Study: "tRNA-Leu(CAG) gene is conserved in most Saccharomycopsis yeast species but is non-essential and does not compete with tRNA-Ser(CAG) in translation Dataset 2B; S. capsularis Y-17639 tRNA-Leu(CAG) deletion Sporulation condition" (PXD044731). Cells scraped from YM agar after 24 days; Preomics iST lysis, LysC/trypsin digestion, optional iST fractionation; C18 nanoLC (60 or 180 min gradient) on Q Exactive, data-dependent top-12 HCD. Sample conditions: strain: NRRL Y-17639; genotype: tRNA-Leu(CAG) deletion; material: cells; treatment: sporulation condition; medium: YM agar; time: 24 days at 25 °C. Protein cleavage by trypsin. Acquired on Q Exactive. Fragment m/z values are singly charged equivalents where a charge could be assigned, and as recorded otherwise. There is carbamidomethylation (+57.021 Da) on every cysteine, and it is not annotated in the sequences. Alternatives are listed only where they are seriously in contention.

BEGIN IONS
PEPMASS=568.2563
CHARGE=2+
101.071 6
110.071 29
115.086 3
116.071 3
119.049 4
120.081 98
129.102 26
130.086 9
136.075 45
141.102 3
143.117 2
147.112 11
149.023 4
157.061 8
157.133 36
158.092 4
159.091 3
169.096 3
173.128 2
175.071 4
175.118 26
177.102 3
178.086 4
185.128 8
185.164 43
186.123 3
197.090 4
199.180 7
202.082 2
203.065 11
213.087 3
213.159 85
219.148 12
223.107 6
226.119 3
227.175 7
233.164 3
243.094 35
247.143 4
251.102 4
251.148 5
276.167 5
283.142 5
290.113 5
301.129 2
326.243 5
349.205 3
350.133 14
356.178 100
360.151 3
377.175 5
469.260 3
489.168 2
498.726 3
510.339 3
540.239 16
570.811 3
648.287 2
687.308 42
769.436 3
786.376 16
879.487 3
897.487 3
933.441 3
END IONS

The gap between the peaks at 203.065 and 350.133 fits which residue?
It works out to 147.068, which fits phenylalanine (F) (residue mass 147.068).

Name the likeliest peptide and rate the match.
SDFVFYSDR, 99%

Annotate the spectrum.
y1	175.118
y3	377.175
y4	540.239
y5	687.308
y6	786.376
y7	933.441
b2	203.065
b3	350.133
y1-NH3	158.092
y3-NH3	360.151
a2	175.071
Imm-F	120.081
Imm-Y	136.075

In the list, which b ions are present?
b2 and b3.